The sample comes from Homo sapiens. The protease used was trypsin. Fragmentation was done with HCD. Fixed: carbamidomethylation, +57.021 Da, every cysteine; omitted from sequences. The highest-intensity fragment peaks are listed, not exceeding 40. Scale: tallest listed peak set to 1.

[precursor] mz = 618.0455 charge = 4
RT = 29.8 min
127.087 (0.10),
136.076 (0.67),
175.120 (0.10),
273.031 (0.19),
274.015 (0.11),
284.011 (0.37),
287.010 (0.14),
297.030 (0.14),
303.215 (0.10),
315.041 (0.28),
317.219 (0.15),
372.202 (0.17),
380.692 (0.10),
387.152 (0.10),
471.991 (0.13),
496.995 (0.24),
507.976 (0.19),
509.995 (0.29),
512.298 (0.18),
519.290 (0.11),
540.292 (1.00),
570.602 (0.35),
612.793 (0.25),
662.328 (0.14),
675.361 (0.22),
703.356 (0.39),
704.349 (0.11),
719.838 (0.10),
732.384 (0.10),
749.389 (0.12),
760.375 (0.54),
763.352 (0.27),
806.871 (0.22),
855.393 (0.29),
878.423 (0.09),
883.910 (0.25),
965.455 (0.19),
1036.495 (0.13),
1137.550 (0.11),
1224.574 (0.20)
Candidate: RTGGPAYGPSSDVSTASETESEKR
Reliability: confident
Alternatives: none
PTMs: none; Chemical formula: C100H161N31O42; Calculated mass: 2468.1415 Da; Measured neutral mass: 2468.153 Da; Stretches of unproven order: R1-G4, P5-A6, T19-E20, S21-E22
What each peak is: 136.076 immonium Y, 175.120 y1, 303.215 y2, 372.202 b4, 380.692 b8^2, 387.152 internal PSSD, 512.298 a6, 519.290 y4, 540.292 b6, 570.602 y16^3, 612.793 y11^2, 662.328 y12^2, 675.361 a7, 703.356 b7, 719.838 y13^2, 732.384 a8, 749.389 y6, 760.375 b8, 763.352 y14^2, 806.871 y15^2, 855.393 y16^2, 878.423 y7, 883.910 y17^2, 965.455 y8, 1036.495 y9, 1137.550 y10, 1224.574 y11